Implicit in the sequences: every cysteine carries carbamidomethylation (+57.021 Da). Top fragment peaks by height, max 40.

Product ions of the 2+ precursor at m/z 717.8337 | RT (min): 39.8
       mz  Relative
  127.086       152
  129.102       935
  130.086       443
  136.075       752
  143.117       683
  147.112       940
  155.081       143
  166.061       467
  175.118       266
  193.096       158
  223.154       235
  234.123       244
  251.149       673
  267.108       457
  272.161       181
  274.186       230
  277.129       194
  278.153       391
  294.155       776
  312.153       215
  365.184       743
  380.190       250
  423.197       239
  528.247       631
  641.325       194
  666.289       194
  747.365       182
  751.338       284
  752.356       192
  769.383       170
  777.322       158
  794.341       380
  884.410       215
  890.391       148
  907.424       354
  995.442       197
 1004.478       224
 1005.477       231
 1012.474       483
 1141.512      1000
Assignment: [+43.0058]-IHEQDQLYSMK, probable, 85%
Precursor mass error: -5.6 ppm; Bond coverage: 9 of 10; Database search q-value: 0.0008; Protein match: Paternally-expressed gene 3 protein (PEG3, Q9GZU2); Residues: 1184-1194; Protein's organism: Homo sapiens; Measured neutral mass: 1433.653 Da
Matched peaks:
1141.512 → y9
147.112 → y1
129.102 → a1
294.155 → b2
136.075 → immonium Y
365.184 → y3
528.247 → y4
1012.474 → y8
267.108 → internal-HE
130.086 → y1-NH3
278.153 → y2
794.341 → b6
907.424 → b7
423.197 → b3
884.410 → y7
995.442 → y8-NH3
641.325 → y5
752.356 → y6-NH3
769.383 → y6
890.391 → b7-NH3

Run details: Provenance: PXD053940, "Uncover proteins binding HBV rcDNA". The biological source of the sample is Homo sapiens. Conditions of this sample: strain: HepG2-NTCP-K7; material: cell extract; time: 5 min; extract: streptavidin bead pull-down, urea elution. Protein cleavage by trypsin. Mass spectrometer Orbitrap Exploris 480, fragmentation HCD.